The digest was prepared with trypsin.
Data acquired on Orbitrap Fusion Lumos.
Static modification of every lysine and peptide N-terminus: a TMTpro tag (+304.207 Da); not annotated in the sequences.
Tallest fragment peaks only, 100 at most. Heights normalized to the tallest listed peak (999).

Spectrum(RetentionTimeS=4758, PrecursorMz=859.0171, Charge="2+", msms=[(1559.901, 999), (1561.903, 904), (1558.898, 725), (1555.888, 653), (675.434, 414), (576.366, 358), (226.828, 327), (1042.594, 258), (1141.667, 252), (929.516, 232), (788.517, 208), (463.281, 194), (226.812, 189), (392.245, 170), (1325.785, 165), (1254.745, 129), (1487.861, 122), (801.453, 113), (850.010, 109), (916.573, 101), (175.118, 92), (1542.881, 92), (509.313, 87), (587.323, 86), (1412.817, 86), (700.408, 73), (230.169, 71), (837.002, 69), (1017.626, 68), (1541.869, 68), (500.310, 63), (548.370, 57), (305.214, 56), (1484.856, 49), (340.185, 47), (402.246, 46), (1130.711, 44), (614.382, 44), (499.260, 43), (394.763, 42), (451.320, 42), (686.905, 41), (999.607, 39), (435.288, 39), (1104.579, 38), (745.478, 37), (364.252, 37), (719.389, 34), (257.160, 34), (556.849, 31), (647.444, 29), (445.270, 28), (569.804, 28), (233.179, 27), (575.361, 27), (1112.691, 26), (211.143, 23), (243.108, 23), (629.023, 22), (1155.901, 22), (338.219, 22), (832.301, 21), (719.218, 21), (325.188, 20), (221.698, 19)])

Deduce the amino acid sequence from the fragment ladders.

In neutral form, the 2+ precursor at m/z 859.0171 has a mass of 1716.020 Da.

The y ions, taken from the C-terminus, build up from water plus a proton (19.018):
y1 175.118: +156.100 = R
y(n) 402.246: +227.128 = perhaps A + R, or L/I + N, or Q + V (order unknown)
y(n) 587.323: +185.077 = perhaps A + N, or G + Q (order unknown)
y(n) 700.408: +113.085 = L/I
y(n) 801.453: +101.045 = T
y(n) 929.516: +128.063 = Q
y(n) 1042.594: +113.078 = L/I
y(n) 1141.667: +99.073 = V
y(n) 1254.745: +113.078 = L/I
y(n) 1325.785: +71.040 = A
Gap from the last y ion to MH+: 391.24 = S with the terminal +304.21

b-ion ladder, read starting at the N-terminus, from a single proton (1.007):
b1 392.245: +391.238 = S with the terminal +304.21
b2 463.281: +71.036 = A
b3 576.366: +113.085 = L/I
b4 675.434: +99.068 = V
b5 788.517: +113.083 = L/I
b6 916.573: +128.056 = Q
b7 1017.626: +101.053 = T
b8 1130.711: +113.085 = L/I

Result: SALVLQTL[185.077 Da][227.128 Da]R, incomplete where a mass is shown. L = Leu or Ile.

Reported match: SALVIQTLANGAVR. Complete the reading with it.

185.077: AN, 185.080 by calculation
227.128: GAV, 227.127 by calculation
Whole peptide: calculated 1716.022 Da, measured 1716.020.

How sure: 0.99
Matched peaks:
175.118: y1
243.108: ANG internal
257.160: y2-17
305.214: whole tag
364.252: a1
392.245: b1
402.246: y4
435.288: a2
445.270: b2-18
463.281: b2
499.260: y5-17
548.370: a3
576.366: b3
587.323: y6
675.434: b4
700.408: y7
788.517: b5
801.453: y8
850.010: parent-18(2+)
916.573: b6
929.516: y9
999.607: b7-18
1017.626: b7
1042.594: y10
1112.691: b8-18
1130.711: b8
1141.667: y11
1254.745: y12
1325.785: y13